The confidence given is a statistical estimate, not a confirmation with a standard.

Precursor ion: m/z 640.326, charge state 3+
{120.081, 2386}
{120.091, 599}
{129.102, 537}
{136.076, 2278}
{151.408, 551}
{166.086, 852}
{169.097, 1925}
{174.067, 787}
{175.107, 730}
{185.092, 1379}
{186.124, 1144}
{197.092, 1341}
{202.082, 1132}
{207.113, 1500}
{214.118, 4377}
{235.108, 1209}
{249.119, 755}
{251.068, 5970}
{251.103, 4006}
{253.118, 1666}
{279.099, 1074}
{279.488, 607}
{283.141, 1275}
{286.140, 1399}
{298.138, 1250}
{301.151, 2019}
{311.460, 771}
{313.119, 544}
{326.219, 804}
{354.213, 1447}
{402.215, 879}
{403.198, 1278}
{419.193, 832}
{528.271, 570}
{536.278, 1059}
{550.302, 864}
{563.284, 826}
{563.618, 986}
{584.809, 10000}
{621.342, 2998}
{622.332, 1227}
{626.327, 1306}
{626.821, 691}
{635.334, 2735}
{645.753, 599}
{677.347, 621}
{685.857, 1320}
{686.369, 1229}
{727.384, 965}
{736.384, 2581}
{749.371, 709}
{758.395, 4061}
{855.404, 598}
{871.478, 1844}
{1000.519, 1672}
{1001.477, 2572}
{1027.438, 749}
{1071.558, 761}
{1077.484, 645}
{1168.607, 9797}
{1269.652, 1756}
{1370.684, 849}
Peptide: VNSFTTTPAEIHAEFVR (prob. 0.99)
Chemical formula: C86H131N23O27 | Intensity explained: 61% | Cleavages seen: 12 of 16 | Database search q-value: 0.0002 | Species: Aspergillus oryzae
Ions assigned: y4 550.302, y5 621.342, y6 758.395, y7 871.478, y8 1000.519, y9 1071.558, y9²⁺ 536.278, y10 1168.607, y10²⁺ 584.809, y11 1269.652, y11²⁺ 635.334, y12²⁺ 685.857, y13²⁺ 736.384, b2 214.118, b3 301.151, y11-H2O²⁺ 626.327, y11-NH3²⁺ 626.821, y12-NH3²⁺ 677.347, y13-H2O²⁺ 727.384, b2-NH3 197.092, b3-H2O 283.141, a2 186.124, internal PA 169.097, internal NS 202.082, internal SF-CO 207.113, internal SF 235.108, internal PAE 298.138, imm F 120.081

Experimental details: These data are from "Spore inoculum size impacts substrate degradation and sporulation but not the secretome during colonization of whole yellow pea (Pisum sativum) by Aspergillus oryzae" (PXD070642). The study's record names Lathyrus oleraceus and Aspergillus oryzae RIB40. Sample details: material: aqueous extract of colonized pea; time: 7 days; medium: whole yellow pea (solid-state fermentation). The sample was digested using trypsin. Spectrometer: Orbitrap Exploris 480.